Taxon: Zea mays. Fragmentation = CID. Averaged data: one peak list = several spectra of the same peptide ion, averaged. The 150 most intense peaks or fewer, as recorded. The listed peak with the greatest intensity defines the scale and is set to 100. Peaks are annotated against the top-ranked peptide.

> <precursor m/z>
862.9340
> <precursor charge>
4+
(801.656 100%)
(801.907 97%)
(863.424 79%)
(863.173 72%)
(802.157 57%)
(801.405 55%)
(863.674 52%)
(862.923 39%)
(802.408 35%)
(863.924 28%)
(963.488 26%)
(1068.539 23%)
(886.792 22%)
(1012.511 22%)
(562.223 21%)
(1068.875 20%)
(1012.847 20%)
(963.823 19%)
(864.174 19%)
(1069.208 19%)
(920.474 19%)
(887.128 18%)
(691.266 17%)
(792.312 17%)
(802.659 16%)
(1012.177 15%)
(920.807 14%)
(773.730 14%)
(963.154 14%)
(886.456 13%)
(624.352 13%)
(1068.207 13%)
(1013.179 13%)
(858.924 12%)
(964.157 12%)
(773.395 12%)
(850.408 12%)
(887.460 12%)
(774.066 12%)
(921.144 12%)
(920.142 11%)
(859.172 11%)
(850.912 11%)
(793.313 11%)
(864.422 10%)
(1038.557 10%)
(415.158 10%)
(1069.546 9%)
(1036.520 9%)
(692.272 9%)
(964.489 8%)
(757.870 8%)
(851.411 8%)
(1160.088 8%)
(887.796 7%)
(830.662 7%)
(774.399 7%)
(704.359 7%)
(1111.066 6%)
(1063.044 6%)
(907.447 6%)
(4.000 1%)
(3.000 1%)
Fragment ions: 704.359 [y7], 757.870 [y14 2+], 850.408 [y16 2+ +NA], 1111.066 [y21 2+], 773.395 [y22 3+ +P], 886.456 [y25 3+ +PNK], 920.142 [y26 3+ +T], 963.154 [y27 3+ +E], 1012.177 [y28 3+ +F], 1068.207 [y30 3+ +PA], 801.405 [y30 4+], 415.158 [b4], 562.223 [b5 +F], 691.266 [b6 +E], 792.312 [b7 +T], 862.923 [p 4+], 692.272 [b6 M+1], 773.730 [y22 3+ M+1], 774.066 [y22 3+ M+2], 774.399 [y22 3+ M+3], 793.313 [b7 M+1], 801.656 [y30 4+ M+1], 801.907 [y30 4+ M+2], 802.157 [y30 4+ M+3], 850.912 [y16 2+ M+1], 851.411 [y16 2+ M+2], 863.173 [p 4+ M+1], 863.424 [p 4+ M+2], 863.674 [p 4+ M+3], 886.792 [y25 3+ M+1], 887.128 [y25 3+ M+2], 887.460 [y25 3+ M+3], 920.474 [y26 3+ M+1], 920.807 [y26 3+ M+2], 921.144 [y26 3+ M+3], 963.488 [y27 3+ M+1], 963.823 [y27 3+ M+2], 964.157 [y27 3+ M+3], 1012.511 [y28 3+ M+1], 1012.847 [y28 3+ M+2], 1013.179 [y28 3+ M+3], 1068.539 [y30 3+ M+1], 1068.875 [y30 3+ M+2], 1069.208 [y30 3+ M+3]
Putative IDs: {"MDPAFETPNKPPPTLLNAATWALHMAGSSNLR": "very likely"}
PTMs: none; Order taken from the database: M1-D2, P3-A4, P8-K10, P12-L16, N17-A18, A19-M25, A26-R32